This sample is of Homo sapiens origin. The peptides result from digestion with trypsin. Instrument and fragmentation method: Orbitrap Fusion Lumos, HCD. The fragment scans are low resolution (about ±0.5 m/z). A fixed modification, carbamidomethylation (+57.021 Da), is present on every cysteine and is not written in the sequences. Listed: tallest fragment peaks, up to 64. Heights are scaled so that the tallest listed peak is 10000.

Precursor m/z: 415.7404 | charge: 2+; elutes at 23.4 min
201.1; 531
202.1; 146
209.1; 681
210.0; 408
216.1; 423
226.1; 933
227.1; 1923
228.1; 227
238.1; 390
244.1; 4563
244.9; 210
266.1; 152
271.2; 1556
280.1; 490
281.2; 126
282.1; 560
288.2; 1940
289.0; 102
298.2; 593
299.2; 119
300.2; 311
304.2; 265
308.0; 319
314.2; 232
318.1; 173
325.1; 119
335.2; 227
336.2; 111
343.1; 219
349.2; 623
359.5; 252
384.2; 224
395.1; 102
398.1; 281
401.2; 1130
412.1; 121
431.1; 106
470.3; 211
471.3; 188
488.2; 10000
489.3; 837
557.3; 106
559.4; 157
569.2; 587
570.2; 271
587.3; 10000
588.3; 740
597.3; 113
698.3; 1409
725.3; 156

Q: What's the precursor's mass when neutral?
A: 829.466 Da, obtained as 2 × (m/z − 1.00728).

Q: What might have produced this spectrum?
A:
#1 DQVSILR (prob. 0.95)

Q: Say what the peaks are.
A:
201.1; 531 ?
202.1; 146 ?
209.1; 681 ?
210.0; 408 ?
216.1; 423 a2
226.1; 933 b2-H2O
227.1; 1923 b2-NH3
228.1; 227 ?
238.1; 390 ?
244.1; 4563 b2
244.9; 210 ?
266.1; 152 ?
271.2; 1556 y2-NH3
280.1; 490 ?
281.2; 126 ?
282.1; 560 ?
288.2; 1940 y2
289.0; 102 ?
298.2; 593 ?
299.2; 119 ?
300.2; 311 ?
304.2; 265 ?
308.0; 319 ?
314.2; 232 ?
318.1; 173 ?
325.1; 119 ?
335.2; 227 ?
336.2; 111 ?
343.1; 219 b3
349.2; 623 ?
359.5; 252 ?
384.2; 224 y3-NH3
395.1; 102 ?
398.1; 281 ?
401.2; 1130 y3
412.1; 121 ?
431.1; 106 ?
470.3; 211 y4-H2O
471.3; 188 ?
488.2; 10000 y4
489.3; 837 y4 13C
557.3; 106 ?
559.4; 157 ?
569.2; 587 ?
570.2; 271 ?
587.3; 10000 y5
588.3; 740 y5 13C
597.3; 113 ?
698.3; 1409 y6-NH3
725.3; 156 ?